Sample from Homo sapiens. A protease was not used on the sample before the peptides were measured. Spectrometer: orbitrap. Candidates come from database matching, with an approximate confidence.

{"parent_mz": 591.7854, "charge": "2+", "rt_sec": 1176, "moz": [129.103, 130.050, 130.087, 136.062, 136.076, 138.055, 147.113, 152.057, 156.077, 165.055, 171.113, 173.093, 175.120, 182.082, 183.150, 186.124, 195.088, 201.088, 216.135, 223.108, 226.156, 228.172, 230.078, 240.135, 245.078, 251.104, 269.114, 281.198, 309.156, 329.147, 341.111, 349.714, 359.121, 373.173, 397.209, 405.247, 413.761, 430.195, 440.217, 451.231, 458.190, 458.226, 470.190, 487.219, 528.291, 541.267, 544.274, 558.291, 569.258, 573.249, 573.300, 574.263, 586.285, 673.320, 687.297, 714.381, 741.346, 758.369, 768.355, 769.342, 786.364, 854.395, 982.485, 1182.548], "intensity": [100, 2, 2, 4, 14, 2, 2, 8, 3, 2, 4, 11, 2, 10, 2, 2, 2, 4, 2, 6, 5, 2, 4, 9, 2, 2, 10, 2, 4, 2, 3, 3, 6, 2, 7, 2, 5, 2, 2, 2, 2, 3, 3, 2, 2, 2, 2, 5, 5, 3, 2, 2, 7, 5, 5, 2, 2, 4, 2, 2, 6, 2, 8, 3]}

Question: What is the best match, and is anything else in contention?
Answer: AEKEDNVKSY
Estimated probability: 99%

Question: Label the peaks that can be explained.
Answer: 136.076 (Imm-Y), 173.093 (a2), 182.082 (y1), 201.088 (b2), 251.104 (y2-H2O), 269.114 (y2), 329.147 (DNV internal), 341.111 (EDN-H2O internal), 359.121 (EDN internal), 373.173 (KED internal), 397.209 (y3), 440.217 (b4-H2O), 458.190 (EDNV internal), 458.226 (b4), 487.219 (KEDN internal), 573.249 (b5), 687.297 (b6), 758.369 (a7), 768.355 (b7-H2O), 769.342 (b7-NH3), 786.364 (b7), 854.395 (y7), 982.485 (y8)

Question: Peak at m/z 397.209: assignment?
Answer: The peak at m/z 397.209 is assigned to y3, which represents the last 3 residues (KSY), charge 1+.

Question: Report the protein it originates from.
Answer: Baculoviral IAP repeat-containing protein 1 (NAIP, Q13075), residues 965 to 974.